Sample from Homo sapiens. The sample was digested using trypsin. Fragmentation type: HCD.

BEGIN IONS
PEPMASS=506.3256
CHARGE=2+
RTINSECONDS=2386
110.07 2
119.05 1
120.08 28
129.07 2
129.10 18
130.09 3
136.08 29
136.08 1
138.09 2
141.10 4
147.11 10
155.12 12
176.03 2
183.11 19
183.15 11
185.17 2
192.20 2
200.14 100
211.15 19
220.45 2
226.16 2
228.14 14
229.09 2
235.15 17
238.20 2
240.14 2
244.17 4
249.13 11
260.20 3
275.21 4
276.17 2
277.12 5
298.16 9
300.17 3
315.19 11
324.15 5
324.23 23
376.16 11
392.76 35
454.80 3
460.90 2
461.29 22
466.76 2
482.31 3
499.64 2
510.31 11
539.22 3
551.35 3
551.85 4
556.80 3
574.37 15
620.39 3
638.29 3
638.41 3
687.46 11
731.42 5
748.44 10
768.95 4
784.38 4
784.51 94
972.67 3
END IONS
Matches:
1) NLPLIWKK [99%]
Mods: none; Formula: C50H82N12O10; Share of listed intensity explained: 63%; Precursor neutral mass: 1010.637 Da; Order taken from the database: N1-L2
Matched peaks: 147.11 = y(1) +K; 275.21 = y(2) +K; 461.29 = y(3) +W; 574.37 = y(4) +I; 687.46 = y(5) +L; 784.51 = y(6) +P; 392.76 = y(6)++; 228.14 = b(2) +NL; 551.35 = b(5) +PLI; 129.10 = y(1)-H2O; 130.09 = y(1)-NH3; 200.14 = a(2); 183.15 = LP-CO internal; 211.15 = LP internal; 300.17 = IW internal; 315.19 = WK internal; 324.23 = LPL internal; 510.31 = PLIW internal; 638.41 = PLIWK internal